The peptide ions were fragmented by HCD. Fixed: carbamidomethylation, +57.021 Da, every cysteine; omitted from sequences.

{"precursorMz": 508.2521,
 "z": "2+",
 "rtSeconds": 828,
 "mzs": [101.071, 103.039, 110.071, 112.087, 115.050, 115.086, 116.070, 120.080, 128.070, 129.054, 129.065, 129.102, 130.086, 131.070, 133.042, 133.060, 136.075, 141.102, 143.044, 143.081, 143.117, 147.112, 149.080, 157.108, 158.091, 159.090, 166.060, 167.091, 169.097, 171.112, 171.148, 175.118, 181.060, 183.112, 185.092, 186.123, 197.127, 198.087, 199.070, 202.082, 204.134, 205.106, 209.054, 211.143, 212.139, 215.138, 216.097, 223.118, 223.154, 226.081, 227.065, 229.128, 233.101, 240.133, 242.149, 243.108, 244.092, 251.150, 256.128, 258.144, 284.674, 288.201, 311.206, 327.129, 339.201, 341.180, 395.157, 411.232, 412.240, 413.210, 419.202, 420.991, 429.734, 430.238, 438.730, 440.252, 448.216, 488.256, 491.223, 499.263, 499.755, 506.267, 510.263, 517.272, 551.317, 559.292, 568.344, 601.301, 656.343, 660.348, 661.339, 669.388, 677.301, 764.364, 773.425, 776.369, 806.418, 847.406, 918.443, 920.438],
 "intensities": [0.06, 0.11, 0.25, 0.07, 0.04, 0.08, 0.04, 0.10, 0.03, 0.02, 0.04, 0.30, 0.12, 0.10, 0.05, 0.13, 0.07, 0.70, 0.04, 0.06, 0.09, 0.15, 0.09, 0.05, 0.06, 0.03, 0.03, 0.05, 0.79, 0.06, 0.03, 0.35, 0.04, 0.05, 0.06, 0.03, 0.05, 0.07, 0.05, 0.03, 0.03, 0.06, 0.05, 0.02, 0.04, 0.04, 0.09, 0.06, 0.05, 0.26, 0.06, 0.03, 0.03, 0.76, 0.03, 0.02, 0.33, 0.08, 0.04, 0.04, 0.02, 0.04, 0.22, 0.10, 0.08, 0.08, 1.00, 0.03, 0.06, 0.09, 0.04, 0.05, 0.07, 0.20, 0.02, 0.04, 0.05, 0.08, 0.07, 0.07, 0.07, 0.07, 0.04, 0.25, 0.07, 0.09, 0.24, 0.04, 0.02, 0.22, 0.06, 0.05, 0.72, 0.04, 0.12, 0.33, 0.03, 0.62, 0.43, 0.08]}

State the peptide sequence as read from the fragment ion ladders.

Given a precursor m/z of 508.2521 and a charge of 2+, the neutral mass equals 1014.490 Da.

y series, read from the C-terminus, starting from water plus a proton (19.018):
y1 175.118: +156.100 = R
y ion 430.238: +255.120 = a gap of unknown composition
y ion 517.272: +87.034 = S
y ion 677.301: +160.029 = C(+57.02)
y ion 776.369: +99.068 = V
y ion 847.406: +71.037 = A
y ion 918.443: +71.037 = A
Difference between MH+ and the last y ion: 97.05 = P

Reading the b ions from the N-terminus, with a proton (1.007) as the start:
b2 169.097: +168.090 = possibly A + P
b3 240.133: +71.036 = A
b4 339.201: +99.068 = V

Sequence with mass gaps: PAAVCS(255.120 Da)R.

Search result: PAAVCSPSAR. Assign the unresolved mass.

Gap 255.120 -> PSA (255.122)
Calculated mass 1014.492 Da; observed 1014.490 Da.

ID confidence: confident, 99%
What each peak is: 112.09 [R-NH3 immonium] | 115.09 [AA-CO internal] | 133.04 [C(cam) immonium] | 141.10 [a2] | 143.08 [AA internal] | 143.12 [AV-CO internal] | 157.11 [y1-H2O] | 158.09 [y1-NH3] | 169.10 [b2] | 171.11 [AV internal] | 175.12 [y1] | 185.09 [SP internal] | 212.14 [a3] | 229.13 [y2-NH3] | 240.13 [b3] | 242.15 [AAV internal] | 256.13 [PSA internal] | 311.21 [a4] | 339.20 [b4] | 413.21 [y4-NH3] | 430.24 [y4] | 499.26 [y5-H2O] | 517.27 [y5] | 677.30 [y6] | 776.37 [y7] | 847.41 [y8] | 918.44 [y9]